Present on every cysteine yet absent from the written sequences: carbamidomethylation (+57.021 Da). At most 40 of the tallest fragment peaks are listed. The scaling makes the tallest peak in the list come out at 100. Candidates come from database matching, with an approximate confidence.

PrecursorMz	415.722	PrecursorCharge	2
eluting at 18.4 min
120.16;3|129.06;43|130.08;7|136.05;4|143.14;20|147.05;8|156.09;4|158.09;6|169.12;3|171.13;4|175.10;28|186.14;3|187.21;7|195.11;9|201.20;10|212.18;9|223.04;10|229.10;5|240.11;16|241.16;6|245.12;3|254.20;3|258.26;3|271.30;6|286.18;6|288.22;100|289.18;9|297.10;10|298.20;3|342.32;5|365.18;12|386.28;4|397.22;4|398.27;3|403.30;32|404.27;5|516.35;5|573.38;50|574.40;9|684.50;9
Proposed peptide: EQGIDLR
P(correct): 0.99
Modified residues: none; Formula: C34H59N11O13; Intensity explained: 58%; Backbone bonds with an ion: 5 of 6; Source protein: Chaperone protein DnaK (dnaK, O32464); Residues whose order the peaks leave open: E1-Q2
Ions assigned:
120.16;3 = n/a|129.06;43 = n/a|130.08;7 = n/a|136.05;4 = n/a|143.14;20 = n/a|147.05;8 = n/a|156.09;4 = n/a|158.09;6 = y1-NH3|169.12;3 = n/a|171.13;4 = n/a|175.10;28 = y1|186.14;3 = n/a|187.21;7 = n/a|195.11;9 = n/a|201.20;10 = n/a|212.18;9 = n/a|223.04;10 = n/a|229.10;5 = n/a|240.11;16 = b2-H2O|241.16;6 = n/a|245.12;3 = n/a|254.20;3 = n/a|258.26;3 = b2|271.30;6 = y2-NH3|286.18;6 = n/a|288.22;100 = y2|289.18;9 = n/a|297.10;10 = b3-H2O|298.20;3 = n/a|342.32;5 = n/a|365.18;12 = n/a|386.28;4 = y3-NH3|397.22;4 = n/a|398.27;3 = n/a|403.30;32 = y3|404.27;5 = y3 isotope|516.35;5 = y4|573.38;50 = y5|574.40;9 = y5 isotope|684.50;9 = y6-NH3

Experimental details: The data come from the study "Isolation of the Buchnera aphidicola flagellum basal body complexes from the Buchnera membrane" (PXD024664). The specimen is from Buchnera aphidicola str. APS (Acyrthosiphon pisum). Experimental condition: strain: APS (symbiont of Acyrthosiphon pisum); material: Buchnera cells isolated from pea aphids; host: Acyrthosiphon pisum line LSR1, 4th instar. The protease used was trypsin. Acquisition was done on Orbitrap Fusion. Low-resolution MS/MS; allow 0.5 m/z on fragment masses.